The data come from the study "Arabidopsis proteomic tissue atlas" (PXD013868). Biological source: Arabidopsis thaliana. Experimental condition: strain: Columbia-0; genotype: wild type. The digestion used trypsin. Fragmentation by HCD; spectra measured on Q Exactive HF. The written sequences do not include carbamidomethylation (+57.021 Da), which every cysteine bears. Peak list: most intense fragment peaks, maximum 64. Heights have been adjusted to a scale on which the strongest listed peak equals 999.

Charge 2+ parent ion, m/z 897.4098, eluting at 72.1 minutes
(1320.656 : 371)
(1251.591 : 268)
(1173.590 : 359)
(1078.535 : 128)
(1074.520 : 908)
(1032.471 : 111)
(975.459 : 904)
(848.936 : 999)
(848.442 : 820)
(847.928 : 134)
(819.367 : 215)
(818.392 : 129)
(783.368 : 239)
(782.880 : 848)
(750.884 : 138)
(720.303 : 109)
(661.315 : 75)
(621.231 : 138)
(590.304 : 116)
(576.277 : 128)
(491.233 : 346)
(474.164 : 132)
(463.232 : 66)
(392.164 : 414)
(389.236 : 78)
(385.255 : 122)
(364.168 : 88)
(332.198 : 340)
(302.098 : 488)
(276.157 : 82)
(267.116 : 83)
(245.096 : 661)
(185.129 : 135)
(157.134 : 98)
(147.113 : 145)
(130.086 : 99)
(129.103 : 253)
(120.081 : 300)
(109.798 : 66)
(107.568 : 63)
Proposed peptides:
  [+43.0058]-DAPM[+15.9949]FVVGVNEHEYK [likely]
Peaks accounted for: imm. F 120.081, y1-H2O 129.103, y1-NH3 130.086, y1 147.113, PM[+15.9949] internal 245.096, PM[+15.9949]F internal 392.164, b4 474.164, PM[+15.9949]FV internal 491.233, y4 576.277, PM[+15.9949]FVV internal 590.304, b5 621.231, b6 720.303, y13++ 782.880, y14++ 818.392, b7 819.367, b9 975.459, y9 1074.520, y10 1173.590, y11 1320.656